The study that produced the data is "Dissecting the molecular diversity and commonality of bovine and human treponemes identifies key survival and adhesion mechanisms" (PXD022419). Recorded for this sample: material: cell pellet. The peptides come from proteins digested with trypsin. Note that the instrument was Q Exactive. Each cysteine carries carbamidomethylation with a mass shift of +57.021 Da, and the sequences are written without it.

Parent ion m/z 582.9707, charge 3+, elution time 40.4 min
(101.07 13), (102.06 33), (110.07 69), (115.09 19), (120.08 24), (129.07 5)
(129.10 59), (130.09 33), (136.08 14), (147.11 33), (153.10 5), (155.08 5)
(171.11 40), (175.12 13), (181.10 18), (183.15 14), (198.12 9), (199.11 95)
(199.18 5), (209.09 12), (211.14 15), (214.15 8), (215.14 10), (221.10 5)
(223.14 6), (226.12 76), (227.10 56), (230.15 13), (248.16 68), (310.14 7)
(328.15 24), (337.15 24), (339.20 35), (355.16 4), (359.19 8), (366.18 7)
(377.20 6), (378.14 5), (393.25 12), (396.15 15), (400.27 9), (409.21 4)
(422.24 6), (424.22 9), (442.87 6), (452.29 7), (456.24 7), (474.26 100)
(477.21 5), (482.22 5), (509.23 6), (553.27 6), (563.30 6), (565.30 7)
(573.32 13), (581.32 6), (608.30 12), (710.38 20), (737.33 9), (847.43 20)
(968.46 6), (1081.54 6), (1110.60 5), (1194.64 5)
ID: TPEPQIIEEHVPETK
Certainty: secure, 99%
Mods: none; Formula: C77H123N19O27; Calculated mass: 1745.8836 Da; Explained intensity: 75%; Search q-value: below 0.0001; Protein match: Uncharacterized protein (FUT82_05430, A0A0B7GX56); Position in protein: 279-293; Observed mass: 1745.890 Da; Order taken from the database: T1-P2, P4-Q5
Explained peaks: y1+ 147.11, y2+ 248.16, y3+ 377.20, y4+ 474.26, y5+ 573.32, y6+ 710.38, y8+ 968.46, y9+ 1081.54, y10+ 1194.64, b2+ 199.11, b3+ 328.15, b5+ 553.27, y1-H2O+ 129.10, y1-NH3+ 130.09, y2-H2O+ 230.15, y3-H2O+ 359.19, y4-H2O+ 456.24, b2-H2O+ 181.10, b3-H2O+ 310.14, a2+ 171.11, internal PQ-CO 198.12, internal PE-H2O 209.09, internal PQ 226.12, internal PE 227.10, internal PQI 339.20, internal EHV 366.18, internal EEH-H2O 378.14, internal EEH 396.15, internal PQII 452.29, internal IEEH 509.23, imm Q 101.07, imm E 102.06, imm H 110.07